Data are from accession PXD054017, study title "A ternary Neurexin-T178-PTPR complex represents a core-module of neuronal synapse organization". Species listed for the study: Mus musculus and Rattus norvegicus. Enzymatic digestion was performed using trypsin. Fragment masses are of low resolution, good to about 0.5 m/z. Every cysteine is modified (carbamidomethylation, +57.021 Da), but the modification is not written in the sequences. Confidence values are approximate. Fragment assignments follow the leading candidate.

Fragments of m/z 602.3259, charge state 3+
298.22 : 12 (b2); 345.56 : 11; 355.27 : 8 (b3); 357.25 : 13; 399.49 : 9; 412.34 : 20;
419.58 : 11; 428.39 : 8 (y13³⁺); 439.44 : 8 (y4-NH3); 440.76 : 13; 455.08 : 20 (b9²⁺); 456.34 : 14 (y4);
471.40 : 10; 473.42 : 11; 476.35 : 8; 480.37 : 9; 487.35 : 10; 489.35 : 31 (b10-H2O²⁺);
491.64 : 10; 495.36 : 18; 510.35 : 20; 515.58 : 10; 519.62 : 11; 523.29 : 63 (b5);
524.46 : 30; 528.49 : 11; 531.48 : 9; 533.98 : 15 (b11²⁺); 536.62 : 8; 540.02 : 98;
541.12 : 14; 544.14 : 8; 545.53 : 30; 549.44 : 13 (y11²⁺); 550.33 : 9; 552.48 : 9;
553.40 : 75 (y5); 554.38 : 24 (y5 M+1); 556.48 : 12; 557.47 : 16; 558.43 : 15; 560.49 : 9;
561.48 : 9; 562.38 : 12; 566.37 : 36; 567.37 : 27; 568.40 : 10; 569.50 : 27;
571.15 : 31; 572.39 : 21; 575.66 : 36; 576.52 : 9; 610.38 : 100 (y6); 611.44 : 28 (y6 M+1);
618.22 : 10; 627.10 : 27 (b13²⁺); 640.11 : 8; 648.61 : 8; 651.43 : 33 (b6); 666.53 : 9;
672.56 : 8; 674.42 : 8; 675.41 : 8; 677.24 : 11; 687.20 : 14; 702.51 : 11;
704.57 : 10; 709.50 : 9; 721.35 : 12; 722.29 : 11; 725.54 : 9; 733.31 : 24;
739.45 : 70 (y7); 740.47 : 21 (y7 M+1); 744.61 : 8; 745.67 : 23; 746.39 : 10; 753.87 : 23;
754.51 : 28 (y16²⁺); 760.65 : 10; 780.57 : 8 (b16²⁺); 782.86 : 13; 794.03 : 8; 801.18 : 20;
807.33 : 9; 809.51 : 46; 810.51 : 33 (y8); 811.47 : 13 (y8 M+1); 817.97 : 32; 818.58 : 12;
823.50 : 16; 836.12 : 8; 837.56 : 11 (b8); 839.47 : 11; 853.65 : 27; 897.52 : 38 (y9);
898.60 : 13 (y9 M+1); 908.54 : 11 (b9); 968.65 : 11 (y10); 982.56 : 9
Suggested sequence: (+27.99)-LRGPAKGEASAEGPPLAR (fair)
Neutral mass: 1803.956 Da